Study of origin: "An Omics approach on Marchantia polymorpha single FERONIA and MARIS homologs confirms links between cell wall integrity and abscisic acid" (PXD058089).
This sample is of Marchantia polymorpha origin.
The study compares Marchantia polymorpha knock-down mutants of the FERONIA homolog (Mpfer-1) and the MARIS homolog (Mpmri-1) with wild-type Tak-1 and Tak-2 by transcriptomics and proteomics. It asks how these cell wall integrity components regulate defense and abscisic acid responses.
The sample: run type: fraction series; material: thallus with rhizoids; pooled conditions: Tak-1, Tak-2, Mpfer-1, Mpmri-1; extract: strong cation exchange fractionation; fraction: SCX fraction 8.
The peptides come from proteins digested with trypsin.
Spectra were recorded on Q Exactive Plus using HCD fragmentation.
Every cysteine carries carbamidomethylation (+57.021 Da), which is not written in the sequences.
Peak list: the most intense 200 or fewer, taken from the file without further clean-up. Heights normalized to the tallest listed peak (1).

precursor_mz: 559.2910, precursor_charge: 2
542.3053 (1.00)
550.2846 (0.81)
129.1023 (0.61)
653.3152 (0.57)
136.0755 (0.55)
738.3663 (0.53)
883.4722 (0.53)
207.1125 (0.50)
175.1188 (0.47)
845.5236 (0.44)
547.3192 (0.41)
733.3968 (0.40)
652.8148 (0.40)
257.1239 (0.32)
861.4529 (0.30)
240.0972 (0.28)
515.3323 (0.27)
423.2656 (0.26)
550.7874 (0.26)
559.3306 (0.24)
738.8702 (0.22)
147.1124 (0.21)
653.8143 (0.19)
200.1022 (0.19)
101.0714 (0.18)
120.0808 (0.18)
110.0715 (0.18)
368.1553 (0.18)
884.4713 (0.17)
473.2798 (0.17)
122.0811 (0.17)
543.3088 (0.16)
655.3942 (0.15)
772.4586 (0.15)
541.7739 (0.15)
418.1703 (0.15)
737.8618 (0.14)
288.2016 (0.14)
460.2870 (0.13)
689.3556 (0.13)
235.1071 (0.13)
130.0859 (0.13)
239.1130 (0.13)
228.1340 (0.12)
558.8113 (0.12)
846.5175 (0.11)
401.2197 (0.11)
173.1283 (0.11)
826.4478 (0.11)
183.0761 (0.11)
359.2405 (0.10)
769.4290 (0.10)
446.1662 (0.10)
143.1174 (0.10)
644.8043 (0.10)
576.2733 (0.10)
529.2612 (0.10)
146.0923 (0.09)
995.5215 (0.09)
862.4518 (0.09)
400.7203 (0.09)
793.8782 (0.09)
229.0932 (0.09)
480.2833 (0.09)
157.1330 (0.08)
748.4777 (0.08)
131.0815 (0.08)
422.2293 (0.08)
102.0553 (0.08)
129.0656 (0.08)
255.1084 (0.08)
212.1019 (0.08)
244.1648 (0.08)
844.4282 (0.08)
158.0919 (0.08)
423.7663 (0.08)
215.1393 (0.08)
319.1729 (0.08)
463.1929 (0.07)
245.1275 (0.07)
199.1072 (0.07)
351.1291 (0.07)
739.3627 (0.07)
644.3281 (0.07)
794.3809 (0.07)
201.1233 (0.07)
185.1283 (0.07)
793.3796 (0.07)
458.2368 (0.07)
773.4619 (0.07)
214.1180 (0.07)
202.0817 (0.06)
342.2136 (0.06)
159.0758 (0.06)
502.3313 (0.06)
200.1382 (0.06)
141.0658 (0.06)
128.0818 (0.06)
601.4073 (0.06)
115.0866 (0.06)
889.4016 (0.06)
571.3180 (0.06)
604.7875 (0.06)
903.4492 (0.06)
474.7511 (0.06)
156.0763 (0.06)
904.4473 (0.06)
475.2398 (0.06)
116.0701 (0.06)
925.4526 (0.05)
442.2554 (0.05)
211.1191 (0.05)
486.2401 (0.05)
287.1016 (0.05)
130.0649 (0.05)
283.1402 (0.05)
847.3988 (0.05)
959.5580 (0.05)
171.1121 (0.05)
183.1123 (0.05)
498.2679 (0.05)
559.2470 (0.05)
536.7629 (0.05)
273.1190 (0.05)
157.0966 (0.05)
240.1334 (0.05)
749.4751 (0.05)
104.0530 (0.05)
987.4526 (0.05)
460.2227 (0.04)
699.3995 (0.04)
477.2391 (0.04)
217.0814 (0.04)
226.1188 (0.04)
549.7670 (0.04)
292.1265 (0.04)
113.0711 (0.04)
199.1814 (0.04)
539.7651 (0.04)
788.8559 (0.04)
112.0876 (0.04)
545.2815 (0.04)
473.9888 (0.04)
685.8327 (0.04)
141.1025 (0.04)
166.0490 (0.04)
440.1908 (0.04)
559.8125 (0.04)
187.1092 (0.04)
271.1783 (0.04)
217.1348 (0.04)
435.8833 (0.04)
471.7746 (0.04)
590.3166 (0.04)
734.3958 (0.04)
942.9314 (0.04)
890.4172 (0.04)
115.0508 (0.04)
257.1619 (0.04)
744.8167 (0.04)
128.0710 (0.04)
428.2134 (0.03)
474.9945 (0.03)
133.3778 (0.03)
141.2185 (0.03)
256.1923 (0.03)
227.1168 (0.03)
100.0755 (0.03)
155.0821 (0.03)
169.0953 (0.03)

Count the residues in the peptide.
Residues: 9.

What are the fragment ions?
parent-H2O++ = 550.28; y1 = 175.12; y5 = 547.32; y6 = 733.40; b2 = 257.12; y7 = 861.45; b2-NH3 = 240.10; parent-H2O++ iso1 = 550.79; a1 = 101.07; b3-NH3 = 368.16; y2 = 288.20; y4 = 460.29; b2-H2O = 239.11; y3 = 359.24; y7 iso1 = 862.45; y7-H2O++ = 422.23; y7-NH3 = 844.43; y1-NH3 = 158.09; y3-NH3 = 342.21; b8-H2O = 925.45; imm(R-NH3) = 112.09; y2-NH3 = 271.18; y6 iso1 = 734.40

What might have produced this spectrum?
QQQWSTAIR
P(correct): 0.99